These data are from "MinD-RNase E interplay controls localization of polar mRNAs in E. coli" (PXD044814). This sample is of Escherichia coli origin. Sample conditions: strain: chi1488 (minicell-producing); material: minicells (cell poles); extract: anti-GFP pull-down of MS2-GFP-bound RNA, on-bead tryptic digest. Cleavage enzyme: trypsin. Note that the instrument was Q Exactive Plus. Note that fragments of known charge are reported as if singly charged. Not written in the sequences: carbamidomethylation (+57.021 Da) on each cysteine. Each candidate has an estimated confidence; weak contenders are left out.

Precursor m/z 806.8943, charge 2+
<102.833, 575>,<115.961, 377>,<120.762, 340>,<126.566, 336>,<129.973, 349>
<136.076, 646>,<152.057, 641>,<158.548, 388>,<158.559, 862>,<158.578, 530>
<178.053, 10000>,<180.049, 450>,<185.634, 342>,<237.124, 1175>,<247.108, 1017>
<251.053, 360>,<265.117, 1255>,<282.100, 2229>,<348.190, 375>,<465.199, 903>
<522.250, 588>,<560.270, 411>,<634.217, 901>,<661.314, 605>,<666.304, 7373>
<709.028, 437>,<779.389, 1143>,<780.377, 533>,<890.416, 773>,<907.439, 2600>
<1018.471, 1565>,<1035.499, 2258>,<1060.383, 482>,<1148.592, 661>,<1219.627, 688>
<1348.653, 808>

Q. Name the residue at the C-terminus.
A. The residue is lysine (K).

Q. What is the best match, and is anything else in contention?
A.
1. YTEALQQIGSSSNSK (99%)

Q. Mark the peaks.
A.
ion	m/z
y3	348.190
y5	522.250
y7	666.304
y8	779.389
y9	907.439
y10	1035.499
y11	1148.592
y12	1219.627
y13	1348.653
b2	265.117
b4	465.199
y9-NH3	890.416
y10-NH3	1018.471
b2-H2O	247.108
b5-H2O	560.270
a2	237.124
Y immonium	136.076